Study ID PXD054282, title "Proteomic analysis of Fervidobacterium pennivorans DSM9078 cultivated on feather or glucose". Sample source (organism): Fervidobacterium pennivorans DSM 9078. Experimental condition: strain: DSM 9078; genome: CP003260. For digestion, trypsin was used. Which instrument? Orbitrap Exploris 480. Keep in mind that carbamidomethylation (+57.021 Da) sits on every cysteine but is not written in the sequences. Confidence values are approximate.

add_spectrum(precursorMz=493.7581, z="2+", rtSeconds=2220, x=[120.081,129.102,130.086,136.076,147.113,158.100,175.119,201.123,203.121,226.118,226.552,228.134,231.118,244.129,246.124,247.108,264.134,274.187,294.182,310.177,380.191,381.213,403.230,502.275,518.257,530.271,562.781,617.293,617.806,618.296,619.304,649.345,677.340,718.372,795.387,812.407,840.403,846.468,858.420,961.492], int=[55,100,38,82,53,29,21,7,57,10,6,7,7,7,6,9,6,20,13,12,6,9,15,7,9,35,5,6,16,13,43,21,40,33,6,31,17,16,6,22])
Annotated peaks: y1 +K 147.113, y2 +Y 310.177, b4 530.271, b5 +F 677.340, b6 +Y 840.403, y1-H2O 129.102, y1-NH3 130.086, a4 502.275, a5 649.345, a6 812.407, imm(F) 120.081, imm(Y) 136.076
Peptide call: RPFEFYK - 0.95
PTMs: none
Molecular formula: C49H67N11O11
Monoisotopic mass: 985.5022 Da
Precursor mass error: -0.5 ppm
Matched intensity: 54%
Protein's organism: Fervidobacterium pennivorans